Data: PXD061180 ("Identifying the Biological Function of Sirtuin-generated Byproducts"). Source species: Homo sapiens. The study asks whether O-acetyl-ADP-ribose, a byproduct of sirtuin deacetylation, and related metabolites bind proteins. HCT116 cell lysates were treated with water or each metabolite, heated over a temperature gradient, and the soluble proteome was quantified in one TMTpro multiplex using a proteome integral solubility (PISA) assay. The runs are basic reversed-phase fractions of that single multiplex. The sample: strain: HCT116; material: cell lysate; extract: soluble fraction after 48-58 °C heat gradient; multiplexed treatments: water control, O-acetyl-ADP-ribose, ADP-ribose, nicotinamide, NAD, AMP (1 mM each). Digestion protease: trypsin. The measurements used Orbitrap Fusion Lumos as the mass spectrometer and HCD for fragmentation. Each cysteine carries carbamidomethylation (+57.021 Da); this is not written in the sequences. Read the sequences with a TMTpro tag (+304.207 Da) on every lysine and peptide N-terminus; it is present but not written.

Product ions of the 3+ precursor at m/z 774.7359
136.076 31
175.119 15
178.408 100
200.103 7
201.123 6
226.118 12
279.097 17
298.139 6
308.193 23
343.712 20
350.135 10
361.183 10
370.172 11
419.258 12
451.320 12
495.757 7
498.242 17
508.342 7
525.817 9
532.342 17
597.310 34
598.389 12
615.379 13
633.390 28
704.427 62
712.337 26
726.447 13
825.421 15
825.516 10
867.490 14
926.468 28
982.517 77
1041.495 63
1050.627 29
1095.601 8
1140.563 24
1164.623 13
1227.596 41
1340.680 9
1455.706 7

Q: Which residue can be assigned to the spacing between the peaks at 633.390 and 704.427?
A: Gap 71.037: alanine (A), residue mass 71.037.

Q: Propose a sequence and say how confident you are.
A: NLTAYDLSVDTLDVHADR
Match probability: 99%

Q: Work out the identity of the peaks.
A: y1 175.119, y3 361.183, y4 498.242, y5 597.310, y6 712.337, y7 825.421, y8 926.468, y9 1041.495, y10 1140.563, y11 1227.596, y12 1340.680, y13 1455.706, b1 419.258, b2 532.342, b3 633.390, b4 704.427, b5 867.490, b6 982.517, b7 1095.601, b3-H2O 615.379, b8-H2O 1164.623, int LS 201.123, int YD 279.097, int AYD 350.135, immonium Y 136.076